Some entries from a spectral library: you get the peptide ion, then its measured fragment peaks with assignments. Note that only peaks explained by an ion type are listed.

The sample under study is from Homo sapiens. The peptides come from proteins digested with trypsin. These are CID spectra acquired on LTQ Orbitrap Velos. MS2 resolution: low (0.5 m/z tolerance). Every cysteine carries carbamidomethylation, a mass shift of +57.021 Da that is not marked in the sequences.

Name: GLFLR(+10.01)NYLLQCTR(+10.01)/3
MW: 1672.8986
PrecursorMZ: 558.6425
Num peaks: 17
437.86 14 b7^2
446.21 47 y3
482.27 23 y7^2
494.38 28 b8^2
574.23 83 y4
575.26 14 y4 iso1
597.38 20 b5
622.26 17 y9^2
678.99 31 y10^2
687.34 100 y5
688.27 13 y5 iso1
711.42 9 b6
752.46 71 y11^2
800.47 14 y6
874.56 16 b7
987.49 22 b8
988.53 13 b8 iso1
Confidence: 0.99

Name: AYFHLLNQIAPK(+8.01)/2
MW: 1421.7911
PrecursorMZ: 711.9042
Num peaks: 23
252.19 31 y2
436.13 12 y4
491.15 20 a4
519.15 28 b4
521.35 55 y9^2
595.00 45 y10^2
632.22 55 b5
633.23 27 b5 iso1
676.33 19 y11^2
678.38 48 y6
745.37 28 b6
746.35 12 b6 iso1
791.48 100 y7
904.49 93 y8
987.56 16 b8
1041.51 36 y9
1042.62 21 y9 iso1
1100.52 34 b9
1101.60 22 b9 iso1
1154.59 11 b10-NH3
1171.52 71 b10
1172.51 45 b10 iso1
1188.70 13 y10
Confidence: 0.99

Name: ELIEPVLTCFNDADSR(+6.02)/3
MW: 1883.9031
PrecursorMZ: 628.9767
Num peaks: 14
454.20 12 y4
495.63 17 y8^2
546.17 46 y9^2
569.29 24 y5
681.42 14 b6
683.29 41 y6
692.00 80 y12-H2O^2
700.98 100 y12^2
765.49 30 y13^2
794.33 45 b7
795.39 18 b7 iso1
809.67 13 b14^2
830.28 27 y7
990.37 12 y8
Confidence: 0.99

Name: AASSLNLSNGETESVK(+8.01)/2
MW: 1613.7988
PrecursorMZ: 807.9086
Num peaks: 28
526.27 4 b6-H2O
527.22 6 b6-NH3
544.38 4 b6
571.26 11 y5
639.38 6 b7-H2O
640.29 9 b7-NH3
657.35 17 b7
658.35 4 b7 iso1
700.29 6 y6
744.42 6 b8
757.43 21 y7
758.50 11 y7 iso1
772.38 16 y15^2
854.39 4 y8-NH3
871.38 32 y8
872.36 14 y8 iso1
941.48 10 y9-NH3
958.41 100 y9
959.42 38 y9 iso1
1044.49 4 b11
1071.53 17 y10
1072.44 11 y10 iso1
1167.56 4 y11-H2O
1168.46 10 y11-NH3
1185.54 38 y11
1186.53 22 y11 iso1
1274.65 4 b13
1298.65 5 y12
Confidence: 0.99

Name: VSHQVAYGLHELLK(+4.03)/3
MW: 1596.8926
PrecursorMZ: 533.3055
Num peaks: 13
452.30 11 b4
471.52 100 y12^3
488.55 41 y8^2
500.30 53 y13^3
506.28 22 y4
611.47 21 b11^2
622.45 19 b6
637.84 15 y11^2
643.40 33 y5
706.53 34 y12^2
724.54 20 b13^2
750.19 21 y13^2
813.52 19 y7
Confidence: 0.99